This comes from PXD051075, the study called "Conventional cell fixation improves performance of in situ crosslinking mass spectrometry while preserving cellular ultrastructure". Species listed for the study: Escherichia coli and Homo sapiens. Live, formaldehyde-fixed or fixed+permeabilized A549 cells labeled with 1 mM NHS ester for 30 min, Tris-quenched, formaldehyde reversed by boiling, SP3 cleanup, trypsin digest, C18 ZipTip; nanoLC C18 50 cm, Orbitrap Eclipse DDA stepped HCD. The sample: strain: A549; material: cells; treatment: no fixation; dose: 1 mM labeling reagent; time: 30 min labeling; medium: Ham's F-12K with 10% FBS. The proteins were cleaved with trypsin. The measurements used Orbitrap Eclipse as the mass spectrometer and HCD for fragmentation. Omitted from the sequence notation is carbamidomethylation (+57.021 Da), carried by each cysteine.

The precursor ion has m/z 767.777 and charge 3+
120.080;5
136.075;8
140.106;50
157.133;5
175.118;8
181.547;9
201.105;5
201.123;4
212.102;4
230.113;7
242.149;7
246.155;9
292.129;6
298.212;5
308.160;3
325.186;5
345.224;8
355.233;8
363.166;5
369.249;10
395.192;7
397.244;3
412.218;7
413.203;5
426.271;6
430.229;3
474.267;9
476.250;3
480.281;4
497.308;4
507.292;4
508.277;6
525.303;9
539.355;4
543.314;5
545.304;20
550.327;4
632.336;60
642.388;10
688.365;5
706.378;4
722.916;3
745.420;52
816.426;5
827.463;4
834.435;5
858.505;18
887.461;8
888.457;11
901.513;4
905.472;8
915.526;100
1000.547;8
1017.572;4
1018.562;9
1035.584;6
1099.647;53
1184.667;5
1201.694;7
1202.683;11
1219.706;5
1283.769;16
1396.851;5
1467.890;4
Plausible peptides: {"QTLSIYQALK[+56.0262]K[+56.0262]GLLSAEVAR": "strong, 90%"}
PTMs: propionylation on K10 and propionylation on K11
Explained intensity: 80%
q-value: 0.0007
Peak identities:
ion	m/z
immonium Y	136.075
y1	175.118
int(LS)	201.123
b2-H2O	212.102
b2	230.113
int(K[+56.0262]G)	242.149
y2	246.155
int(YQ)	292.129
int(LK[+56.0262])	298.212
y6-NH3 2+	308.160
b3-H2O	325.186
y3	345.224
int(K[+56.0262]GL)	355.233
int(YQA)	363.166
int(K[+56.0262]K[+56.0262])	369.249
b4-H2O	412.218
b4-NH3	413.203
int(K[+56.0262]K[+56.0262]G)	426.271
b4	430.229
y4	474.267
int(IYQA)	476.250
int(QALK[+56.0262])	497.308
b5-H2O	525.303
int(LK[+56.0262]K[+56.0262]G)	539.355
b5	543.314
y5	545.304
y10 2+	550.327
y6	632.336
y11 2+	642.388
b6-H2O	688.365
b6	706.378
y7	745.420
b7-H2O	816.426
b7	834.435
y8	858.505
b8-H2O	887.461
b8	905.472
y9	915.526
b9-H2O	1000.547
b9	1018.562
y10	1099.647
b10-H2O	1184.667
b10	1202.683
y11	1283.769
y12	1396.851
y13	1467.890